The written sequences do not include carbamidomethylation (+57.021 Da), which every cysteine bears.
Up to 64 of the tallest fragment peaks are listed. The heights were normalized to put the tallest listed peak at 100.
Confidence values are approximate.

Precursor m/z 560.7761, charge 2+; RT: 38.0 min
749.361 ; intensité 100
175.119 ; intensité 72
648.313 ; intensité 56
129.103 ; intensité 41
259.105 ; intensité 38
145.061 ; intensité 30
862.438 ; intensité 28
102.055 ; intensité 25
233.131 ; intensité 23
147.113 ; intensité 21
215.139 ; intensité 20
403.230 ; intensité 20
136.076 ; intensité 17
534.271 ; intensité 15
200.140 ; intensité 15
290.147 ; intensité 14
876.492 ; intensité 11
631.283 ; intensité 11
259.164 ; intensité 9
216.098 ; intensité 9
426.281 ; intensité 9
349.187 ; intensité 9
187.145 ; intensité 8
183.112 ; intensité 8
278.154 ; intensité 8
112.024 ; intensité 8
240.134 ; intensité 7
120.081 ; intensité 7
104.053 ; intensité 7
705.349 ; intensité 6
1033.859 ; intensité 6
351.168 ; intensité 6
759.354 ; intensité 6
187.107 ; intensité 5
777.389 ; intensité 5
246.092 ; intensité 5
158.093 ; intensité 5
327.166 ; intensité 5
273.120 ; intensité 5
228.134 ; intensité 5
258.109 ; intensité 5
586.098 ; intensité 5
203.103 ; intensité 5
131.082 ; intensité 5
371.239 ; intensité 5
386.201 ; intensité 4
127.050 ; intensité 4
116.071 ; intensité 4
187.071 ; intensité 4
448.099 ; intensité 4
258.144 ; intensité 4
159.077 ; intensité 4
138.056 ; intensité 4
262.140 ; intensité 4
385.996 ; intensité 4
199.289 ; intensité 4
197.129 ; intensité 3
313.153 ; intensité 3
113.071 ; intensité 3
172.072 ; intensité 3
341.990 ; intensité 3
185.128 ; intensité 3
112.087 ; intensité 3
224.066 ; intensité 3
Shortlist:
- SGNLTNMLDR: 99%
Modified residues: none | Molecular formula: C44H77N15O17S | Mass error: +3.0 ppm | Explained intensity: 60% | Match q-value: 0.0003 | From protein: YggT family protein (TPE_0885, S6A3A3) | Precursor neutral mass: 1119.538 Da
Marked peaks:
749.361  y6
175.119  y1
648.313  y5
259.105  b3
145.061  b2
862.438  y7
215.139  int. LT
403.230  y3
534.271  y4
200.140  int. NL-CO
290.147  y2
631.283  y5-NH3
216.098  int. TN
187.145  int. LT-CO
104.053  immonium M
246.092  int. NM
158.093  y1-NH3
273.120  y2-NH3
228.134  int. NL
386.201  y3-NH3
127.050  b2-H2O
197.129  int. LT-H2O
172.072  int. GN
112.087  immonium R-NH3

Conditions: Sample conditions: organism: Treponema pedis; material: cell pellet. Protein digestion was performed with trypsin. The measurements were made on Q Exactive.